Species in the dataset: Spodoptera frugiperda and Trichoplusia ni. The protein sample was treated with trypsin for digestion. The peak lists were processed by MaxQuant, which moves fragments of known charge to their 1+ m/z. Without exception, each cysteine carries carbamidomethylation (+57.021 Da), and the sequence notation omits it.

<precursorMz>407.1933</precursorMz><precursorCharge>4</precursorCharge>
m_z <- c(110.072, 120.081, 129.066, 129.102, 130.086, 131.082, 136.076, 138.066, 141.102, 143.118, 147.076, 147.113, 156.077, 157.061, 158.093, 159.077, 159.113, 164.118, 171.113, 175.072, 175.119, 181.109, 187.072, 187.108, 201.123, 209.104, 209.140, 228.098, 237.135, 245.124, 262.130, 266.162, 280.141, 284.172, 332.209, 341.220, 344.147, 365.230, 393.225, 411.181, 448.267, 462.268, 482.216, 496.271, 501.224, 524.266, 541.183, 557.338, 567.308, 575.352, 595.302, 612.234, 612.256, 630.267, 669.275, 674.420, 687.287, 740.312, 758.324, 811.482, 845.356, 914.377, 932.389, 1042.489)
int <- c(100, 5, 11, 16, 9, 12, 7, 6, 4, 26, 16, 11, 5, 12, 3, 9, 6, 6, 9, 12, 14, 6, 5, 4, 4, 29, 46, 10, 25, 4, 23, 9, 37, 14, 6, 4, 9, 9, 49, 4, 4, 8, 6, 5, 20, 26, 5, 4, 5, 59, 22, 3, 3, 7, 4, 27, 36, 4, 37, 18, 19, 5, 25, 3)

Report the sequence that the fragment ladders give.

The precursor m/z of 407.1933 at charge 4+ translates to a neutral mass of 1624.744 Da.

y series (read from the C-terminus; start 19.018, water plus a proton):
y1 147.113: +128.095 = K
y2 284.172: +137.059 = H
y4 501.224: +217.052 = a gap that fits C(+57.02) + G (order open)
y5 630.267: +129.043 = E
y6 687.287: +57.020 = G
y7 758.324: +71.037 = A
y8 845.356: +87.032 = S
y9 932.389: +87.033 = S
Difference between MH+ and the last y ion: 693.36 = a gap, not read here

b ions read from the N-terminal end; the starting point is a proton (1.007):
b2 209.104: +208.097 = a gap that fits A + H (order open)
b3 280.141: +71.037 = A
b4 393.225: +113.084 = L/I
b5 524.266: +131.041 = M
b6 595.302: +71.036 = A

Between the cleavages of b 595.302 and y 932.389, by the precursor mass: 99.07 = V

Together the steps give {208.097}ALMAVSSAGE{217.052}HK, with each open stretch written as its mass. L stands for leucine or isoleucine, which have the same mass.

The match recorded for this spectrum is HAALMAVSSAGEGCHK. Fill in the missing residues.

208.097 Da is HA, whose residues add up to 208.096.
217.052 Da is GC[+57.0215], whose residues add up to 217.052.
The whole peptide comes to 1624.745 Da, against 1624.744 measured.

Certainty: 99%
Peak labels: 110.072 imm H; 393.225 b4; 758.324 y7; 280.141 b3; 687.287 y6; 209.104 b2; 524.266 b5; 143.118 internal AV-CO; 932.389 y9; 262.130 b3-H2O; 595.302 b6; 501.224 y4; 845.356 y8; 147.076 internal SS-CO; 129.102 y1-H2O; 284.172 y2; 157.061 internal SS-H2O; 131.082 internal SA-CO; 175.072 internal SS; 129.066 internal AG; 147.113 y1; 365.230 a4; 344.147 y6++; 130.086 y1-NH3; 171.113 internal AV; 266.162 y2-H2O; 159.077 internal SA; 630.267 y5; 181.109 a2; 159.113 internal VS-CO; 567.308 a6; 496.271 a5; 187.072 internal GE; 914.377 y9-H2O; 669.275 y6-H2O; 187.108 internal VS; 740.312 y7-H2O; 612.256 y5-H2O